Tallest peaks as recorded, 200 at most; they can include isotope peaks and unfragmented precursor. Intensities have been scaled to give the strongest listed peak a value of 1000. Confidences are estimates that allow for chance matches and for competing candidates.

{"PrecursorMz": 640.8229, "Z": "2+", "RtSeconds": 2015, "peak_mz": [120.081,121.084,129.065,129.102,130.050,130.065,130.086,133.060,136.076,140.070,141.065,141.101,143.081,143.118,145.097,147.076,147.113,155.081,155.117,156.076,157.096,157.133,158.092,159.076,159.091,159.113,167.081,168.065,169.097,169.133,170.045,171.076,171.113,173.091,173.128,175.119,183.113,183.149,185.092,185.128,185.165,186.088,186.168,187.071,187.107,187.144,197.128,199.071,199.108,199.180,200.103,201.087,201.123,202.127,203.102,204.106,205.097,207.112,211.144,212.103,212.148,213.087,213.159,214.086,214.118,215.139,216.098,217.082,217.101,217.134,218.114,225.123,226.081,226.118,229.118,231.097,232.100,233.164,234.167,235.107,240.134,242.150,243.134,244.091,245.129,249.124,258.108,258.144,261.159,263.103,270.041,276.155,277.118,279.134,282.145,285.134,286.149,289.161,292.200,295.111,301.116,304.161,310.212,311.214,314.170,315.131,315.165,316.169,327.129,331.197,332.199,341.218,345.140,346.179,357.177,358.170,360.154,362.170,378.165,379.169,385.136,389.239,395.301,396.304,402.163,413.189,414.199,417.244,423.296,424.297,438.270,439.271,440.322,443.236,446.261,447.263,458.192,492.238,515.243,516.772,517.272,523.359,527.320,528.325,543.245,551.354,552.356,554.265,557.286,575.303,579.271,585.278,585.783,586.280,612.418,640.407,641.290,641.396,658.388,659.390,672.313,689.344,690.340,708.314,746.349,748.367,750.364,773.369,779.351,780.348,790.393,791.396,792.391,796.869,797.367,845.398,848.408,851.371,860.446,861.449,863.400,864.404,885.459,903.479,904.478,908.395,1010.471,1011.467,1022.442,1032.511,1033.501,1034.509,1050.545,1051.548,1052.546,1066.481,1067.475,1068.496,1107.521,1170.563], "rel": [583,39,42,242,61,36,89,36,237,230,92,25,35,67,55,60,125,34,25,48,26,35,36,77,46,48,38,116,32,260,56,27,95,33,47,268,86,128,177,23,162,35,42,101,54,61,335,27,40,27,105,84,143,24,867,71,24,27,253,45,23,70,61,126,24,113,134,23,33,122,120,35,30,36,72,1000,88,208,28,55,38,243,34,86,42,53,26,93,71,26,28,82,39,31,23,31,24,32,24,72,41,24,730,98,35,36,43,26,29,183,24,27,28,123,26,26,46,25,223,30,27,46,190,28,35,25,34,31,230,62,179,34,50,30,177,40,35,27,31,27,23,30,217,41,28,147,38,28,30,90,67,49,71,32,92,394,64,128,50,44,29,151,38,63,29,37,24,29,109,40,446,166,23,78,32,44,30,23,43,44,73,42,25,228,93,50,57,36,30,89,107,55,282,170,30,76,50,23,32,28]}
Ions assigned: 120.08 (immonium F), 121.08 (immonium F 13C), 129.10 (y1-H2O+), 130.09 (y1-NH3+), 147.11 (y1+), 203.10 (a2+), 204.11 (a2+ 13C), 213.09 (b2-H2O+), 231.10 (b2+), 232.10 (b2+ 13C), 258.14 (y2-H2O+), 276.16 (y2+), 301.12 (int. NEG), 327.13 (int. TNE-H2O), 345.14 (int. TNE), 360.15 (b3-H2O+), 378.17 (b3+), 379.17 (b3+ 13C), 389.24 (y3+), 402.16 (int. TNEG), 414.20 (int. NEGL), 443.24 (y8-H2O++), 446.26 (y4+), 447.26 (y4+ 13C), 516.77 (y9-H2O++), 517.27 (y9-H2O++ 13C), 557.29 (y5-H2O+), 575.30 (y5+), 672.31 (y6-NH3+), 689.34 (y6+), 773.37 (y7-NH3+), 790.39 (y7+), 791.40 (y7+ 13C), 885.46 (y8-H2O+), 903.48 (y8+), 904.48 (y8+ 13C), 1050.55 (y9+), 1051.55 (y9+ 13C), 1052.55 (y9+ 13C2)
Best match: TEFLTNEGLEK (99%)
Modifications: none
Calculated mass: 1279.6296 Da
Precursor mass error: +1.3 ppm
Cleavages seen: 9 of 10
Protein's organism: Mus musculus
Order not shown by the fragments: T1-E2

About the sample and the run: Organism of origin: Mus musculus. Sample details: material: kidney mitochondrial membranes; genotype: Ndufs4 knockout (-/-); health: Leigh syndrome model; time: age 4-5 weeks. The peptides result from digestion with trypsin. The measurements used Q Exactive HF as the mass spectrometer and HCD for fragmentation.